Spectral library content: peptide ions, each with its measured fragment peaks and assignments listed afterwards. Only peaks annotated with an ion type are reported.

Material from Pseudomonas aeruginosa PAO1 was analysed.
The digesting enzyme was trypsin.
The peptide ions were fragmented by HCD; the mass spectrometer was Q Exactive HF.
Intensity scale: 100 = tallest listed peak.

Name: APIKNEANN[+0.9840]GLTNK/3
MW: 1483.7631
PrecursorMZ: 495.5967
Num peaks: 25
129.102 100 y1-H2O+
130.086 27 y1-NH3+
141.102 23 a2+
147.113 54 y1+
169.097 15 b2+
261.156 11 y2+
324.170 6 y6++
327.184 21 b6++
362.203 20 y3+
381.191 7 y7++
471.916 57 y13+++
475.288 9 y4+
477.234 5 b9++
532.308 39 y5+
593.792 8 y11-NH3++
602.305 18 y11++
647.336 45 y6+
650.329 13 y12-NH3++
653.363 14 b6+
658.842 23 y12++
698.860 6 y13-NH3++
707.371 17 y13++
724.399 12 b7+
761.379 39 y7+
1075.502 9 y10+
Probability correct: 0.99

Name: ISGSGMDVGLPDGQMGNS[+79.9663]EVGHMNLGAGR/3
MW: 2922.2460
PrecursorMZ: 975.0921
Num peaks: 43
173.128 6 a2+
175.119 9 y1+
201.123 8 b2+
232.140 9 y2+
240.133 4 b3-H2O+
272.123 4 int(DVG)
303.177 4 y3+
360.198 15 y4+
398.166 5 int(PDGQ)
473.283 7 y5+
529.207 5 int(PDGQM)
533.237 4 b6+
587.326 12 y6+
630.255 5 b7-H2O+
648.266 12 b7+
718.371 10 y7+
729.321 6 b8-H2O+
739.809 4 y14++
747.334 9 b8+
776.360 5 a9+
786.341 10 b9-H2O+
804.354 17 b9+
848.886 11 y17-H3PO4++
855.425 6 y8+
897.874 21 y17++
906.394 6 y18-H3PO4++
912.446 19 y9+
917.445 16 b10+
954.924 100 y19-H3PO4++
994.907 16 y19-H2O++
995.405 24 y19-NH3++
1003.912 99 y19++
1011.519 5 y10+
1039.977 19 y21-H3PO4++
1060.456 6 y20++
1080.460 4 y21-NH3++
1088.966 21 y21++
1138.501 7 y22++
1140.556 4 y11+
1147.022 5 y23-H3PO4++
1196.013 7 y23++
1209.583 4 y12-H3PO4+
1241.063 4 y25-H3PO4++
Probability correct: 0.99

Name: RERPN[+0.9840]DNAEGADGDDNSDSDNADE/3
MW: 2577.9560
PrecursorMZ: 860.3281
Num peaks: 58
130.050 18 y1-H2O+
148.060 76 y1+
159.076 4 int(EG-CO)
185.055 14 int(SD-H2O)
186.087 7 int(NA)
187.071 11 int(EG)
203.066 9 int(SD)
230.077 7 int(DN)
245.076 27 y2-H2O+
263.087 100 y2+
286.152 4 b2+
301.114 5 int(DNA)
316.114 3 y3-H2O+
317.109 3 int(DNS)
327.669 14 b5++
334.124 9 y3+
385.184 4 b6++
416.141 4 int(N[+0.9840]DNA)
432.139 4 int(DDNS)
442.205 13 b7++
448.168 5 y4+
477.722 17 b8++
542.245 50 b9++
570.754 13 b10++
606.274 51 b11++
654.331 11 b5+
663.788 45 b12++
692.297 13 b13++
749.812 24 b14++
769.364 7 b6+
807.327 35 b15++
852.282 4 y8+
854.318 3 p-H2O+++
854.650 20 p-NH3+++
855.839 5 b16-NH3++
864.345 34 b16++
866.377 3 b7-NH3+
883.401 6 b7+
898.858 8 b17-H2O++
907.859 30 b17++
956.368 6 b18-H2O++
956.863 11 b18-NH3++
965.375 58 b18++
999.884 5 b19-H2O++
1000.385 17 b19-NH3++
1008.890 26 b19++
1057.399 8 b20-H2O++
1066.405 52 b20++
1114.414 4 b21-H2O++
1114.917 12 b21-NH3++
1123.427 42 b21++
1149.938 7 b22-H2O++
1150.431 17 b22-NH3++
1158.943 63 b22++
1207.453 3 b23-H2O++
1207.948 12 b23-NH3++
1216.459 44 b23++
1326.569 8 b12+
Probability correct: 0.90
Close rivals: RERPNDN[+0.9840]AEGADGDDNSDSDNADE [0.05]